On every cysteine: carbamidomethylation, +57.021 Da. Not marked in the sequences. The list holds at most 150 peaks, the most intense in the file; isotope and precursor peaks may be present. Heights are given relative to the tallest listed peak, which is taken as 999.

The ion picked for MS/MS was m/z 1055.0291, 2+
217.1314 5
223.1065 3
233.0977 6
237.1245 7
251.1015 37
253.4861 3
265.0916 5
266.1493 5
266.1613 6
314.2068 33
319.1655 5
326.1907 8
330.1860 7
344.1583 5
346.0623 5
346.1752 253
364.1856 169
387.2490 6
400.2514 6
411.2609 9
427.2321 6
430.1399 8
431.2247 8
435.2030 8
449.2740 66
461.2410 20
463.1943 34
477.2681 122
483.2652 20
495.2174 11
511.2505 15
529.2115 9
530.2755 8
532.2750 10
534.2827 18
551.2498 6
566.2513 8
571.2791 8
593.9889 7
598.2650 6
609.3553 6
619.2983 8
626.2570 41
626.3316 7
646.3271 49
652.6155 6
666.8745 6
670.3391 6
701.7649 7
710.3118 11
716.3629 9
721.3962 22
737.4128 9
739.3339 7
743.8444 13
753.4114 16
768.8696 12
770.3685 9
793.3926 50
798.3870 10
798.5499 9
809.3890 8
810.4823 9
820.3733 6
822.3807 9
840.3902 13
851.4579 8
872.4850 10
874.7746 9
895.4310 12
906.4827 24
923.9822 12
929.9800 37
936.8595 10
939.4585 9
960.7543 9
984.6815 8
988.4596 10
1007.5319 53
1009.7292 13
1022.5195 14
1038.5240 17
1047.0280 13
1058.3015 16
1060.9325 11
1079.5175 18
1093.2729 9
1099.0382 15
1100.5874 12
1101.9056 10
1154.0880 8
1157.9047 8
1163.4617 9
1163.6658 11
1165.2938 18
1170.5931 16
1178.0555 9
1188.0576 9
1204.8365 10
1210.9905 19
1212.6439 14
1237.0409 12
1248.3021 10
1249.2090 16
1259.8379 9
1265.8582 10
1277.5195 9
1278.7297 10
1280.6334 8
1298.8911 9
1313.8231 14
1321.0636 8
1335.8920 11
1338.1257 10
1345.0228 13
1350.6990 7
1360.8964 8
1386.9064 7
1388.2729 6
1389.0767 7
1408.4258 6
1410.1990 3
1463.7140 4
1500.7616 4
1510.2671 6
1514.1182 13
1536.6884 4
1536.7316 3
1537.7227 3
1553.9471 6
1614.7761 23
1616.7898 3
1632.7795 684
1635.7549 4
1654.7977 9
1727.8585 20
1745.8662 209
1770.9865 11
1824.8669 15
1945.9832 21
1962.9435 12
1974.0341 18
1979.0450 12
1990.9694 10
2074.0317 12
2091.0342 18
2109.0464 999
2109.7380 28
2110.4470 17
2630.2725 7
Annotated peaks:
483.2652: y4
646.3271: y5
793.3926: y6
906.4827: y7
1007.5319: y8
1170.5931: y9
1632.7795: y12
1745.8662: y13
929.9800: y14(2+)
1945.9832: y15
251.1015: b2
364.1856: b3
477.2681: b4
721.3962: b6
939.4585: b7
1463.7140: b11
1962.9435: b15
266.1613: y2-H2O
1614.7761: y12-H2O
1727.8585: y13-H2O
346.1752: b3-H2O
223.1065: a2
449.2740: a4
2109.0464: precursor
314.2068: internal SLL
411.2609: internal SLLP
463.1943: internal PFW(diox)
529.2115: internal FW(diox)Y
626.2570: internal PFW(diox)Y
840.3902: internal PFW(diox)YTL
Peptide call: YSLLPFW(diox)YTLFYQAHK (90%)
Modified residues: dioxidation on W7; Intensity explained: 73%; From protein: Neutral alpha-glucosidase AB (Ganab, Q8BHN3); Location: 705-720; Species: Mus musculus

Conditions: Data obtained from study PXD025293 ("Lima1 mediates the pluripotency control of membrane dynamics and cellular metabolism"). Origin (species): Mus musculus. Conditions of this sample: treatment: proximity-dependent biotinylation of Lima1 interactors; extract: anti-biotin antibody enrichment of biotinylated peptides. Digested with trypsin. Acquisition instrument: timsTOF Pro. Where isotope peaks gave a fragment's charge, it was converted to its singly charged m/z.